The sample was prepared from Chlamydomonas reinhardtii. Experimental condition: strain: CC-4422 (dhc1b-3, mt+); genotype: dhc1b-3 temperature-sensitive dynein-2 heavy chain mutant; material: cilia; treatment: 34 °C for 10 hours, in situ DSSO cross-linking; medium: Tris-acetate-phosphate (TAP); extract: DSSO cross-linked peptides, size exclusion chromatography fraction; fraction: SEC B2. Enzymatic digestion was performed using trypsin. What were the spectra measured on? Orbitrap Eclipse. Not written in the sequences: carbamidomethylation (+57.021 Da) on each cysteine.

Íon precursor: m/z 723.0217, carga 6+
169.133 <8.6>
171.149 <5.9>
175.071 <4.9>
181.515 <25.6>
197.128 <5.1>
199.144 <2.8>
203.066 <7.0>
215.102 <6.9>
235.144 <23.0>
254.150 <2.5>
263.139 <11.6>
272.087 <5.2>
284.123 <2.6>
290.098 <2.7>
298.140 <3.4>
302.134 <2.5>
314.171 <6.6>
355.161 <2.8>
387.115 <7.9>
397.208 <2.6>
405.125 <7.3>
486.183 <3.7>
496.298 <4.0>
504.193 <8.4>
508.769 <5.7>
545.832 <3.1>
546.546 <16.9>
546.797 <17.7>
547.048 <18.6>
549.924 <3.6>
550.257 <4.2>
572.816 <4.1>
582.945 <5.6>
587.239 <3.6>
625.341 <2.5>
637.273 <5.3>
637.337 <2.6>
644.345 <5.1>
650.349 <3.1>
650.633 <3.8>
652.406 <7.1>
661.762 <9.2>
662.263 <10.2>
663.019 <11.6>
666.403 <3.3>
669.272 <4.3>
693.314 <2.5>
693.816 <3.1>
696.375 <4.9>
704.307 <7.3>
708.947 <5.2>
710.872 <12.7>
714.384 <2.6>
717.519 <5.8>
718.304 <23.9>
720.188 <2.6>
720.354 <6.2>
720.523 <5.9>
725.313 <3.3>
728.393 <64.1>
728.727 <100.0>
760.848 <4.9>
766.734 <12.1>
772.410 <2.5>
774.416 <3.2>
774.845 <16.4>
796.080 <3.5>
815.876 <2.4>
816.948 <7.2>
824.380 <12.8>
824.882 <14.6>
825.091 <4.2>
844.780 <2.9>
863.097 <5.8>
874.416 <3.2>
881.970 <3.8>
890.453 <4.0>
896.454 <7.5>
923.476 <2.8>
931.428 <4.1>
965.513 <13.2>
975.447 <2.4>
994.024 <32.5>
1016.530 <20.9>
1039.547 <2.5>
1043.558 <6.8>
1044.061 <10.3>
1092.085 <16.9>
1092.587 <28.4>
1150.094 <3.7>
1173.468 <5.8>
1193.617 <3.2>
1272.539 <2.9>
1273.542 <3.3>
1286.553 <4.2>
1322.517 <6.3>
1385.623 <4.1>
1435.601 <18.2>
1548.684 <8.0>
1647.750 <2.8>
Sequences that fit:
  YVEDSPEHSYDLIVVDSSDPVGPAEVLFEKPFFEALHR: 99%
Modifications: none
Calculated mass: 4332.0903 Da
Mass error: -0.9 ppm
Matched intensity: 70%
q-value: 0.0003
Protein match: spermidine synthase (CHLRE_12g558450v5, A8JGX0)
Location: 158-195
Protein's organism: Chlamydomonas reinhardtii
Measured neutral mass: 4332.087 Da
Stretches of unproven order: Y1-V2, E3-D11, P23-E25, V26-L27, P31-F32, A35-R38
Fragment annotation: 496.30 is y4, 625.34 is y5, 772.41 is y6, 1016.53 is y8, 508.77 is y8^2, 572.82 is y9^2, 637.34 is y10^2, 710.87 is y11^2, 816.95 is y13^2, 965.51 is y16^2, 994.02 is y17^2, 663.02 is y17^3, 1043.56 is y18^2, 1092.09 is y19^2, 728.39 is y19^3, 766.73 is y20^3, 863.10 is y23^3, 263.14 is b2, 1322.52 is b11, 661.76 is b11^2, 1435.60 is b12, 718.30 is b12^2, 1548.68 is b13, 774.85 is b13^2, 1647.75 is b14, 824.38 is b14^2, 931.43 is b16^2, 235.14 is a2, 720.19 is prec-NH3^6, 169.13 is internal PV-CO, 171.15 is internal VV-CO, 175.07 is internal SS, 197.13 is internal PV, 199.14 is internal VV, 203.07 is internal DS, 215.10 is internal VD, 254.15 is internal PVG, 272.09 is internal DSS-H2O, 284.12 is internal VDS-H2O, 290.10 is internal DSS, 298.14 is internal PAE, 302.13 is internal VDS, 314.17 is internal VVD, 355.16 is internal GPAE, 397.21 is internal PAEV, 405.13 is internal DSSD, 662.26 is b11^2+i, 720.35 is prec-NH3^6+i, 720.52 is prec-NH3^6+2i, 728.73 is y19^3+i, 824.88 is b14^2+i, 1044.06 is y18^2+i, 1092.59 is y19^2+i